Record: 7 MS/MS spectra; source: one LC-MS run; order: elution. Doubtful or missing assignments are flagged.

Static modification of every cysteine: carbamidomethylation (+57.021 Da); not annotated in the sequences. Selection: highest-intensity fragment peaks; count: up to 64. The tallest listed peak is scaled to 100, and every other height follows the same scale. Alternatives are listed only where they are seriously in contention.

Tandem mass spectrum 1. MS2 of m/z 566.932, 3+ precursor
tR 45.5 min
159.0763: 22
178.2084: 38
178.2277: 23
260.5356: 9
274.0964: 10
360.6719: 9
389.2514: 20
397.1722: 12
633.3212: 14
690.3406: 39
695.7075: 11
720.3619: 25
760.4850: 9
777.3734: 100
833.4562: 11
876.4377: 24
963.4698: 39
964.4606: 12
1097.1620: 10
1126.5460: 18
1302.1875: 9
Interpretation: SAEN[+0.9840]GIYSVSGDEK[+114.0429]K
ID confidence: 90%
Modifications: deamidation on N4 and a diglycine remnant of ubiquitin on K14
Matched intensity: 59%
Taxon: Homo sapiens
Marked peaks:
159.0763: 22 b2
178.2084: 38 none
178.2277: 23 none
260.5356: 9 none
274.0964: 10 none
360.6719: 9 none
389.2514: 20 y2
397.1722: 12 none
633.3212: 14 y4
690.3406: 39 y5
695.7075: 11 none
720.3619: 25 none
760.4850: 9 none
777.3734: 100 y6
833.4562: 11 none
876.4377: 24 y7
963.4698: 39 y8
964.4606: 12 none
1097.1620: 10 none
1126.5460: 18 y9
1302.1875: 9 none

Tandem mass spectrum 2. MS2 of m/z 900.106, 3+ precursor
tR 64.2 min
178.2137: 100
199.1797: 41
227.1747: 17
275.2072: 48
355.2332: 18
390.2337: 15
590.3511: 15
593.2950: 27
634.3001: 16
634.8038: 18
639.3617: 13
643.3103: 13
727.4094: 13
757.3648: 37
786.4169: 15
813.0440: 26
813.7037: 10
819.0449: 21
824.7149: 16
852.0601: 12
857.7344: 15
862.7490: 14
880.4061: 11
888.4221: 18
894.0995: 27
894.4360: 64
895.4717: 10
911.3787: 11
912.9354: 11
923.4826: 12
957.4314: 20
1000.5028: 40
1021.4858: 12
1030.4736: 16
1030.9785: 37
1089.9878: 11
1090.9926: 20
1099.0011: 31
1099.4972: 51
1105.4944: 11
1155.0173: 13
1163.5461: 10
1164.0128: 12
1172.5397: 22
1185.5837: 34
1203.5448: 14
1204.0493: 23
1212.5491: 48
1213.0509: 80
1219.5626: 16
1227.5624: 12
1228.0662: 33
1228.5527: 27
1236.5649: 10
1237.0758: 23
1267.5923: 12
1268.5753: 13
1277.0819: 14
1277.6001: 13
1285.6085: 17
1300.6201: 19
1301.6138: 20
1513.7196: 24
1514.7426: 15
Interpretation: LIQFHFHW[+31.9898]GSLDGQGSEHTVDKK
ID confidence: 85%
Alternatives: other 15%
Modifications: dioxidation on W8
Matched intensity: 73%
Taxon: Homo sapiens
Marked peaks:
178.2137: 100 none
199.1797: 41 a2
227.1747: 17 b2
275.2072: 48 y2
355.2332: 18 b3
390.2337: 15 y3
590.3511: 15 y5
593.2950: 27 y11^2
634.3001: 16 b10-H2O^2
634.8038: 18 b10-H2O^2 13C
639.3617: 13 b5
643.3103: 13 b10^2
727.4094: 13 y6
757.3648: 37 b12^2
786.4169: 15 none
813.0440: 26 none
813.7037: 10 none
819.0449: 21 none
824.7149: 16 y21^3
852.0601: 12 none
857.7344: 15 none
862.7490: 14 none
880.4061: 11 none
888.4221: 18 y16^2
894.0995: 27 precursor-H2O^3
894.4360: 64 precursor-NH3^3
895.4717: 10 none
911.3787: 11 none
912.9354: 11 b16-H2O^2
923.4826: 12 b7
957.4314: 20 none
1000.5028: 40 y9
1021.4858: 12 none
1030.4736: 16 y18^2
1030.9785: 37 y18^2 13C
1089.9878: 11 y19-H2O^2
1090.9926: 20 none
1099.0011: 31 y19^2
1099.4972: 51 y19^2 13C
1105.4944: 11 b19^2
1155.0173: 13 none
1163.5461: 10 y20-H2O^2
1164.0128: 12 y20-NH3^2
1172.5397: 22 y20^2
1185.5837: 34 y11
1203.5448: 14 b21-H2O^2
1204.0493: 23 b21-NH3^2
1212.5491: 48 b21^2
1213.0509: 80 b21^2 13C
1219.5626: 16 none
1227.5624: 12 y21-H2O^2
1228.0662: 33 y21-NH3^2
1228.5527: 27 none
1236.5649: 10 y21^2
1237.0758: 23 y21^2 13C
1267.5923: 12 b10-H2O
1268.5753: 13 b10-NH3
1277.0819: 14 none
1277.6001: 13 none
1285.6085: 17 b10
1300.6201: 19 y12
1301.6138: 20 y12 13C
1513.7196: 24 b12
1514.7426: 15 none

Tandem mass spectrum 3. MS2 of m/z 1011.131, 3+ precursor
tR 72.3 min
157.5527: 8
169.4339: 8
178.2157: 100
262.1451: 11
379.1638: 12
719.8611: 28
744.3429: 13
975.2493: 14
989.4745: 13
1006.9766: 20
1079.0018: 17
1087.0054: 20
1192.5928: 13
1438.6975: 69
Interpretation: EADTDVQVCPNYSIPQKTDSYFNPK[+114.0429] at M+1
ID confidence: 35%
Alternatives: EADTDVQVCPNYSIPQK[+114.0429]TDSYFNPK at M+1 25%; other 40%
The site of the modification is ambiguous.
Marked peaks for the leading candidate:
157.5527: 8 none
169.4339: 8 none
178.2157: 100 none
262.1451: 11 none
379.1638: 12 none
719.8611: 28 y11^2
744.3429: 13 none
975.2493: 14 none
989.4745: 13 none
1006.9766: 20 y16^2
1079.0018: 17 none
1087.0054: 20 y17^2
1192.5928: 13 none
1438.6975: 69 y11

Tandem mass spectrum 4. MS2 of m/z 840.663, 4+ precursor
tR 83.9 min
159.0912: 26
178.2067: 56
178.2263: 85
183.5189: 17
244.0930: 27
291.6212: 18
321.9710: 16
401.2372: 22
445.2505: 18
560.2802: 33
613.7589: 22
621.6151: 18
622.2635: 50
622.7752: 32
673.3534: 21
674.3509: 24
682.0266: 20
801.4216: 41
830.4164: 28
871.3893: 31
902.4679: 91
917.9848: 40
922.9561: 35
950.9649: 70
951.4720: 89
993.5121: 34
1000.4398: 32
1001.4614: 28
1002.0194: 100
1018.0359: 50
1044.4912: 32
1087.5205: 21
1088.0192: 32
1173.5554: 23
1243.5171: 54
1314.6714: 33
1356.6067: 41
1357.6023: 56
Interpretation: KQDPDTWENELPVSK[+114.0429]YANNLTQLDNGVR at M+1
ID confidence: 90%
Modifications: a diglycine remnant of ubiquitin on K15
Matched intensity: 50%
Taxon: Homo sapiens
Marked peaks:
159.0912: 26 imm. W
178.2067: 56 none
178.2263: 85 none
183.5189: 17 none
244.0930: 27 internal QD
291.6212: 18 none
321.9710: 16 none
401.2372: 22 none
445.2505: 18 y4
560.2802: 33 y5
613.7589: 22 b10-NH3^2
621.6151: 18 none
622.2635: 50 b10^2
622.7752: 32 none
673.3534: 21 y6
674.3509: 24 y6 13C
682.0266: 20 none
801.4216: 41 y7
830.4164: 28 none
871.3893: 31 b7
902.4679: 91 y8
917.9848: 40 none
922.9561: 35 none
950.9649: 70 none
951.4720: 89 none
993.5121: 34 y17-NH3^2
1000.4398: 32 b8
1001.4614: 28 none
1002.0194: 100 y17^2
1018.0359: 50 none
1044.4912: 32 none
1087.5205: 21 none
1088.0192: 32 none
1173.5554: 23 none
1243.5171: 54 b10
1314.6714: 33 y12
1356.6067: 41 b11
1357.6023: 56 b11 13C

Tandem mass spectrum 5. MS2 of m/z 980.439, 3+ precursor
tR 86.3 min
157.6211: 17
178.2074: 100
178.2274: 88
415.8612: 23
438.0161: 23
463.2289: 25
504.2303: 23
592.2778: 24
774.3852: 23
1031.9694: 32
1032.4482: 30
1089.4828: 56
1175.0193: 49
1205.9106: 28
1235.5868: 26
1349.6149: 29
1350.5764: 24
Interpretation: YGK[+114.0429]EGLN[+0.9840]GGGGGGSHFDSPFEFGFTFR
ID confidence: 60%
Alternatives: other 40%
Marked peaks:
157.6211: 17 none
178.2074: 100 none
178.2274: 88 none
415.8612: 23 none
438.0161: 23 none
463.2289: 25 b3
504.2303: 23 none
592.2778: 24 b4
774.3852: 23 y6
1031.9694: 32 y20^2
1032.4482: 30 none
1089.4828: 56 y21^2
1175.0193: 49 none
1205.9106: 28 none
1235.5868: 26 none
1349.6149: 29 y11
1350.5764: 24 none

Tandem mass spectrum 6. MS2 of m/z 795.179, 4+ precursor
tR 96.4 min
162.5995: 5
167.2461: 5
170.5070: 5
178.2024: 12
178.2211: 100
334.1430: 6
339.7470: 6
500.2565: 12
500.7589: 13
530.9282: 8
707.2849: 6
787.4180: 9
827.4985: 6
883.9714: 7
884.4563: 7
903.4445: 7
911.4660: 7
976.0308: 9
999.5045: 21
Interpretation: K[+114.0429]LPLAGQVLLKSGYAFVDYPDQNWAIR at M+1
ID confidence: 40%
Alternatives: KLPLAGQVLLK[+114.0429]SGYAFVDYPDQNWAIR at M+1 20%; other 40%
The site of the modification is ambiguous.
Marked peaks for the leading candidate:
162.5995: 5 none
167.2461: 5 none
170.5070: 5 none
178.2024: 12 none
178.2211: 100 none
334.1430: 6 none
339.7470: 6 none
500.2565: 12 y8^2
500.7589: 13 y8^2 13C
530.9282: 8 none
707.2849: 6 none
787.4180: 9 y6
827.4985: 6 b15^2
883.9714: 7 none
884.4563: 7 none
903.4445: 7 none
911.4660: 7 none
976.0308: 9 none
999.5045: 21 y8

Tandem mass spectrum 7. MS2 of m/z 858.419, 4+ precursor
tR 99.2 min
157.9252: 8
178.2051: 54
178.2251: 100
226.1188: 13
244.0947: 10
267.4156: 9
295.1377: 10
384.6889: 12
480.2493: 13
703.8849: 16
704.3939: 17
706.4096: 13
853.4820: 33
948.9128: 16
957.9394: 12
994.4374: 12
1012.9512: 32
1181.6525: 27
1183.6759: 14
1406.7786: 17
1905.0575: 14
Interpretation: DQN[+0.9840]GNHVVQK[+114.0429]CIECVQPQSLQFIIDAFK
ID confidence: 65%
Alternatives: DQNGN[+0.9840]HVVQK[+114.0429]CIECVQPQSLQFIIDAFK 15%; other 20%
Marked peaks for the leading candidate:
157.9252: 8 none
178.2051: 54 none
178.2251: 100 none
226.1188: 13 none
244.0947: 10 b2
267.4156: 9 none
295.1377: 10 none
384.6889: 12 none
480.2493: 13 y4
703.8849: 16 y12^2
704.3939: 17 none
706.4096: 13 y6
853.4820: 33 y7
948.9128: 16 b15^2
957.9394: 12 none
994.4374: 12 none
1012.9512: 32 b16^2
1181.6525: 27 y10
1183.6759: 14 none
1406.7786: 17 y12
1905.0575: 14 none

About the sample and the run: The sample derives from Homo sapiens. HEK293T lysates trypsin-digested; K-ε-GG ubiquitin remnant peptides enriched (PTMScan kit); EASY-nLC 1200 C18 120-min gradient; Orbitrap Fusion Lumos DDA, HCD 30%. The sample: strain: HEK293T; material: cells; extract: K-ε-GG ubiquitin remnant peptide enrichment. The protein sample was treated with trypsin for digestion. MS/MS on Orbitrap Fusion Lumos, fragmentation by HCD.